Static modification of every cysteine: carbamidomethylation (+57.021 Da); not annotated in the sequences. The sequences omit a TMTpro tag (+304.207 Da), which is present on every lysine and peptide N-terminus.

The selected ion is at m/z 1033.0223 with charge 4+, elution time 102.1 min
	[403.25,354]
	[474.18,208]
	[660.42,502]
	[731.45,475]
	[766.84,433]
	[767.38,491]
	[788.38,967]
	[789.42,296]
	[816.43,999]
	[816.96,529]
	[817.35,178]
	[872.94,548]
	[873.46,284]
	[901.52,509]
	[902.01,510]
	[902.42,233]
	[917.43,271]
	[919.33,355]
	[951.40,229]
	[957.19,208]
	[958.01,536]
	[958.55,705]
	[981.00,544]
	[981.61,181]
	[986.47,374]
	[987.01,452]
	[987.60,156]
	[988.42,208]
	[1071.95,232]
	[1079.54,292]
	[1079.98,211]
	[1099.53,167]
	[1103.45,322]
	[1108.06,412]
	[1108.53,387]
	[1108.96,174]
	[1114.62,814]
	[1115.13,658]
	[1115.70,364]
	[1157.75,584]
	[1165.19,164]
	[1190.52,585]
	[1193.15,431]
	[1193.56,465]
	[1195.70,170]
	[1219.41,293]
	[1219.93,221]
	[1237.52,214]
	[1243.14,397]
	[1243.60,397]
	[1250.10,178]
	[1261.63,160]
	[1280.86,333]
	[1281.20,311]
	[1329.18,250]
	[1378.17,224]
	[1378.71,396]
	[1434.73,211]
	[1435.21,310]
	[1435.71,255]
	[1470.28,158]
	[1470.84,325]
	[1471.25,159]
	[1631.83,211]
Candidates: {"ADGNPVNAASM[Oxidation]LAVLGLGAQGGEEIVLASDAEGADAALDR": "good, 90%"}
Modifications: oxidation on M11
Monoisotopic mass: 4128.0606 Da
Error: -0.1 ppm
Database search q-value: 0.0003
Species: Streptomyces formicae
Peak labels: y3 (403.25), y4 (474.18), y6 (660.42), y7 (731.45), y8 (788.38), y9 (917.43), y10 (988.42), y11 (1103.45), y12 (1190.52), y13 (1261.63), y19++ (951.40), y22++ (1079.54), y23++ (1108.06), y25++ (1193.56), y26++ (1250.10), b14 (1631.83), b25++ (1329.18), b26++ (1378.71), b27++ (1435.21), b28++ (1470.28), b9 or b21++ (1114.62), y8 iso1 (789.42)

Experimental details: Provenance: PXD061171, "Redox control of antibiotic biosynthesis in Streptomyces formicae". The sample analysed here came from Streptomyces formicae. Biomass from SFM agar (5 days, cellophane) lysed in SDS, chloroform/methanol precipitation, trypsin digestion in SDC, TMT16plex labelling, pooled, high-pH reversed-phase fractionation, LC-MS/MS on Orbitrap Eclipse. Experimental condition: material: whole-cell biomass; medium: SFM agar; time: 5 days growth. Digest: trypsin. Fragment spectra were generated by CID and measured on Orbitrap Eclipse. The fragment scans are low resolution (about ±0.5 m/z).